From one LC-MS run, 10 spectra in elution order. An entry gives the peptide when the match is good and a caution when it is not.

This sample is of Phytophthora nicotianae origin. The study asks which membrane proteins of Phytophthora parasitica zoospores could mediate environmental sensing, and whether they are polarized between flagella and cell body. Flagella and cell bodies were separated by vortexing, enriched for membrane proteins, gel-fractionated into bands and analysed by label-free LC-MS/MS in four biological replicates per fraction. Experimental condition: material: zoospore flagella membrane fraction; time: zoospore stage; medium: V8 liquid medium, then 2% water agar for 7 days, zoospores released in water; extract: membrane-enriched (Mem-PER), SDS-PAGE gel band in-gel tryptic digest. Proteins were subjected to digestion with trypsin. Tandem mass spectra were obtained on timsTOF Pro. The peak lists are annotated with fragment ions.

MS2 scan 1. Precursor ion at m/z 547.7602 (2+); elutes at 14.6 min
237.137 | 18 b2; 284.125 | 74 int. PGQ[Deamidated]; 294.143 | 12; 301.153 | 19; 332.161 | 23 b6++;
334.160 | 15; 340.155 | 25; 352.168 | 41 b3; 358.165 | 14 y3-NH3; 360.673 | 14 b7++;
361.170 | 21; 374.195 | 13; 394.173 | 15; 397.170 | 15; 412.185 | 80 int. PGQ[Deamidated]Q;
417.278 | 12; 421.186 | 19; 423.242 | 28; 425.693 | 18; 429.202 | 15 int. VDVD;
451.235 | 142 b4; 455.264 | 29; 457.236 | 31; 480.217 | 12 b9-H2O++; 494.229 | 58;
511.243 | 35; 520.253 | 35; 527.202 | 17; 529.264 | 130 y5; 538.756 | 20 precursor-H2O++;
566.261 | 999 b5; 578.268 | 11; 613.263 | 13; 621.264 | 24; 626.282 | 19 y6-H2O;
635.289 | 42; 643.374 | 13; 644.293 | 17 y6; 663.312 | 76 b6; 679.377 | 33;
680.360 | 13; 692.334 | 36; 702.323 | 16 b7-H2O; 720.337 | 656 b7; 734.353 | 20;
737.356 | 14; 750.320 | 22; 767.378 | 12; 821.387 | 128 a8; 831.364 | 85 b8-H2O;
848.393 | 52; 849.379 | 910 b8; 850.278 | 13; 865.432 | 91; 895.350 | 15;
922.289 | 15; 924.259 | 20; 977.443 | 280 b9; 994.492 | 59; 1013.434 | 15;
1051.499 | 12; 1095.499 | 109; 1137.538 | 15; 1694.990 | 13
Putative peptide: HVDVDPGQ[Deamidated]QV
ID confidence: favoured, 70%
Alternative assignments: HVDVDPGQQ[Deamidated]V - outside chance, 25%

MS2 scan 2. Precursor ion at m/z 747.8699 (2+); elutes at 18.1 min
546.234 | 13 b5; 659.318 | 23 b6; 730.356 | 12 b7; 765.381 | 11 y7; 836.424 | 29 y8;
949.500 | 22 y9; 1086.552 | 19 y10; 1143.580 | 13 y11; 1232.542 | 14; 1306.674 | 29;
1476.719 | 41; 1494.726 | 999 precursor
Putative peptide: STYGHIATMAESVK
ID confidence: probable, 90%
Alternative assignments: -
Elemental formula: C64H103N17O22S
Theoretical neutral mass: 1493.7184 Da
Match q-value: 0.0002
Order taken from the database: S1-Y3, T8-K14

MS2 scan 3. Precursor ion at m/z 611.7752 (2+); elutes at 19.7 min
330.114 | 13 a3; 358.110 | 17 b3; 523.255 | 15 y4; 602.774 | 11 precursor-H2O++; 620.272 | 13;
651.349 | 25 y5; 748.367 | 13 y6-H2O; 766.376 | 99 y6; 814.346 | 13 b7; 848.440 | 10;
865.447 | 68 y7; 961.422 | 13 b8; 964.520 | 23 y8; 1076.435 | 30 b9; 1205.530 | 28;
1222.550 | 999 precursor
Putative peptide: C[Pyro-carbamidomethyl]DVVDKNFDK
ID confidence: favoured, 75%
Alternative assignments: -

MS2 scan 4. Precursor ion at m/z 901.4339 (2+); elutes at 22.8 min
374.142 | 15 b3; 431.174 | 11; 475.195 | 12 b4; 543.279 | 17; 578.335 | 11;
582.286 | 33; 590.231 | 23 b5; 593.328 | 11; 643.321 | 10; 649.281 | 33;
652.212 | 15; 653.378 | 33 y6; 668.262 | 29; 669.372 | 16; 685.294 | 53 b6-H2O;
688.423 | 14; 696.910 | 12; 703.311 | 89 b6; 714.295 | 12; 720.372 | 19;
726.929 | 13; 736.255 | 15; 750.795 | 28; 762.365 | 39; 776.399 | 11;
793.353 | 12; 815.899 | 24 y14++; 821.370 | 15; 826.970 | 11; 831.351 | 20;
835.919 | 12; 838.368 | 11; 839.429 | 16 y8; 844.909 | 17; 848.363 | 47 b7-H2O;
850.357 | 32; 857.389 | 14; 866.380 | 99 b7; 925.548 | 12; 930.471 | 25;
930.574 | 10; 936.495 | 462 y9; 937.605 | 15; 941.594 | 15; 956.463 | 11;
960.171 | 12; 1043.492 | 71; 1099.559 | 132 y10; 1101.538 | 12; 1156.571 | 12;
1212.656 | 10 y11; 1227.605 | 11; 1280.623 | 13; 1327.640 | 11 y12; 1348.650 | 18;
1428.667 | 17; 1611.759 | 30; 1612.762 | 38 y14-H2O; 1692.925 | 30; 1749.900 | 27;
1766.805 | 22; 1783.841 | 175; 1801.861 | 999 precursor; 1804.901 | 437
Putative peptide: NGW[Oxidation]TDLYPADVQAHAK
ID confidence: probable, 90%
Alternative assignments: -
Elemental formula: C80H116N22O26
Theoretical neutral mass: 1800.8431 Da
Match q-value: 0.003
Order taken from the database: N1-G2, A9-D10, V11-K16

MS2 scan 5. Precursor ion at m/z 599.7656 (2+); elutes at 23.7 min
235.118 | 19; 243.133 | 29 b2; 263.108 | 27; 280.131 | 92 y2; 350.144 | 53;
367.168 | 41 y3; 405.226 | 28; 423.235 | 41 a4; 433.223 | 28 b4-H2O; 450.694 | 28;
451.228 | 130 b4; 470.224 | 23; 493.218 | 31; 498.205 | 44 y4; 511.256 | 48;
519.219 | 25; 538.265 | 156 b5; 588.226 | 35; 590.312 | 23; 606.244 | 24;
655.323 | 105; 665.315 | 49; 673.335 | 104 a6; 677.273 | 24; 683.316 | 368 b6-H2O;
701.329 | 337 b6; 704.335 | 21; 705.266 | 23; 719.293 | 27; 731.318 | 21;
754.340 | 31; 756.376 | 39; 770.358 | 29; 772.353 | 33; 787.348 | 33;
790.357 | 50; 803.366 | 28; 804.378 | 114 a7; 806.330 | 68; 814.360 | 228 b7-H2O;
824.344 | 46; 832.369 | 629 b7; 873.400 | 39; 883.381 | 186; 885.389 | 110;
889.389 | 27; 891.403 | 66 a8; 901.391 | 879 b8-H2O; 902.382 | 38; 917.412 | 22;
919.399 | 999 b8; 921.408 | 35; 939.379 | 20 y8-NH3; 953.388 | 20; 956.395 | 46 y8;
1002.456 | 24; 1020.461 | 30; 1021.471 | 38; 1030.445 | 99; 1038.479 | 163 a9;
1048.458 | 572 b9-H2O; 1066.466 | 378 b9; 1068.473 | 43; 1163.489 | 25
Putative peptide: ELAHSYMSFN
ID confidence: secure, 99%
Alternative assignments: -
Elemental formula: C53H75N13O17S
Theoretical neutral mass: 1197.5125 Da
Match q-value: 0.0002
Order taken from the database: E1-L2, A3-H4

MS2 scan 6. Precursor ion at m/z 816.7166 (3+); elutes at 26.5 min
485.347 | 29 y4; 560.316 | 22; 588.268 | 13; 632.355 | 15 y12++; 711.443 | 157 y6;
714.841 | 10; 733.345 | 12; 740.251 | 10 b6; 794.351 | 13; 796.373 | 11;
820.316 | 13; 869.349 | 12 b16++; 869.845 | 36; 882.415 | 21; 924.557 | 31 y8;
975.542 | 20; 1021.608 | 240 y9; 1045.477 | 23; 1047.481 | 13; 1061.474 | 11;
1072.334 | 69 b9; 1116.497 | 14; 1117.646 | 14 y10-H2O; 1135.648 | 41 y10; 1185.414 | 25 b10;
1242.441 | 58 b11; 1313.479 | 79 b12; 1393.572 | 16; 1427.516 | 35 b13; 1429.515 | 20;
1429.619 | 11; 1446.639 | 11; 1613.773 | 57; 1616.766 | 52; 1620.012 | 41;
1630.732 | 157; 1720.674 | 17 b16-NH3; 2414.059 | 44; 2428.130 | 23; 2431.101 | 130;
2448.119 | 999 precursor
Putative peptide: C[Pyro-carbamidomethyl]ELC[Carbamidomethyl]GHC[Carbamidomethyl]GDLGANPNVPEPLKK
ID confidence: outside chance, 35%
Alternative assignments: -

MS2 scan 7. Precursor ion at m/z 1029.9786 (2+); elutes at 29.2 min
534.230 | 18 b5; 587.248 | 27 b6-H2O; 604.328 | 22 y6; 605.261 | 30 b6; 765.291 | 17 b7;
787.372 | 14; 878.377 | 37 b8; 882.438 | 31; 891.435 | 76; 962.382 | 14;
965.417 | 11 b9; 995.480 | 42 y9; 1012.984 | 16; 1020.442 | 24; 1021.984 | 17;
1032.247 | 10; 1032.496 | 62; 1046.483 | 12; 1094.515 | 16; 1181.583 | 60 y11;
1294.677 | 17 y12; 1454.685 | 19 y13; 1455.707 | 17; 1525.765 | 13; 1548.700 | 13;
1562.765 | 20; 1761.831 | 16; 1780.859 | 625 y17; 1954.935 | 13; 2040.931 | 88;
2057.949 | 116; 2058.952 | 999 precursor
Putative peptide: N[Deamidated]YPGTAC[Carbamidomethyl]ISVNNYGDVVSK
ID confidence: favoured, 80%
Alternative assignments: -

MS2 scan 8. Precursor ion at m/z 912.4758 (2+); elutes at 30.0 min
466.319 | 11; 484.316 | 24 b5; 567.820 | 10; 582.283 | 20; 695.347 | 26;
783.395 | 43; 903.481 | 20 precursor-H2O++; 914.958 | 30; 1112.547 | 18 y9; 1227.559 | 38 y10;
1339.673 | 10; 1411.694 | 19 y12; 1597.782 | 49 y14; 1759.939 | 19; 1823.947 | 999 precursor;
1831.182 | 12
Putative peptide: LLSVAIN[Deamidated]GM[Oxidation]FDKEELK
ID confidence: probable, 85%
Alternative assignments: -
Elemental formula: C81H134N18O27S
Theoretical neutral mass: 1822.9387 Da
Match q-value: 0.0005
Order taken from the database: S3-V4, G8-K16

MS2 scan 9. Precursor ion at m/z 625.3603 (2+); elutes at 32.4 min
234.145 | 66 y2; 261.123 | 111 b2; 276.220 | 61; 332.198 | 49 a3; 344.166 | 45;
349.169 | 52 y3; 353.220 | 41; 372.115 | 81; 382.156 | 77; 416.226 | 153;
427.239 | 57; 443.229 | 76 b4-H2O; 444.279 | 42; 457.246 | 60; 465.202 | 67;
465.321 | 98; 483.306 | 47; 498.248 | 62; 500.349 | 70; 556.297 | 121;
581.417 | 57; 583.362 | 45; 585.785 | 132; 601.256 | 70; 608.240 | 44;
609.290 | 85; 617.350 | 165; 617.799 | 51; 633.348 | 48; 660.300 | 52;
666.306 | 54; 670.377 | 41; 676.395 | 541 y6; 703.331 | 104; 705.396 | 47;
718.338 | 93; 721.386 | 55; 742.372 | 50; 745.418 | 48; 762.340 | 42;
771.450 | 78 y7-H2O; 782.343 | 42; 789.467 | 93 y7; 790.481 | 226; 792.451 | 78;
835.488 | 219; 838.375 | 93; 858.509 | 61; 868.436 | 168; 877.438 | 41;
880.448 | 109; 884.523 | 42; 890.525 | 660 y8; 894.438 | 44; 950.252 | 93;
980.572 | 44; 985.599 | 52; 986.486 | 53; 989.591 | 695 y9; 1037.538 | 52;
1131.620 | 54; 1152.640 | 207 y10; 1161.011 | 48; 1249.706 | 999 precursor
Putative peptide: PYVTITLLDSK
ID confidence: secure, 99%
Alternative assignments: -
Elemental formula: C58H96N12O18
Theoretical neutral mass: 1248.6966 Da
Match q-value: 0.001
Order taken from the database: T6-L8, S10-K11

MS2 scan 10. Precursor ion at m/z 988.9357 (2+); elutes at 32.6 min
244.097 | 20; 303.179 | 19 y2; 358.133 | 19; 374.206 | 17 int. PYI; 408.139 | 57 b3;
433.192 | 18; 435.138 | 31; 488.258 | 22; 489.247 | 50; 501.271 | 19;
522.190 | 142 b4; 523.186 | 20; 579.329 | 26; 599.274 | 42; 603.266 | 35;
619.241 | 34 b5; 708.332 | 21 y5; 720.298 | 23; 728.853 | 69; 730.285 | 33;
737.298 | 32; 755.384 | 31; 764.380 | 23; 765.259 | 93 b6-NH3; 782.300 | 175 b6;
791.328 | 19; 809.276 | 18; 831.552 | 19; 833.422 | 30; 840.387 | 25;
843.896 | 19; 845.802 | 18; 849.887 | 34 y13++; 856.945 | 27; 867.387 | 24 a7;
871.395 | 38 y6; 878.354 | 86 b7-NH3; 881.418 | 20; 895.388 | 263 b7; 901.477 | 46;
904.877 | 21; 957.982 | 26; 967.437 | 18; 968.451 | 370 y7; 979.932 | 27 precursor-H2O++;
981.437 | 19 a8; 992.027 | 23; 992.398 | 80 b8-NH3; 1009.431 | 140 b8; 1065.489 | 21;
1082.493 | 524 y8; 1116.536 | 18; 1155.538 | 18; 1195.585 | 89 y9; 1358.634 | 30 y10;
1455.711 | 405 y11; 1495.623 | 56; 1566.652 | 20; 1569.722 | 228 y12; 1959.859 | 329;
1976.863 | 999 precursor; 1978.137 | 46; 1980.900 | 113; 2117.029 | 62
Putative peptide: DYENPYINPYEEFQR
ID confidence: secure, 99%
Alternative assignments: -
Elemental formula: C90H121N21O30
Theoretical neutral mass: 1975.8588 Da
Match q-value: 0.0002
Order taken from the database: D1-Y2, E11-F13, Q14-R15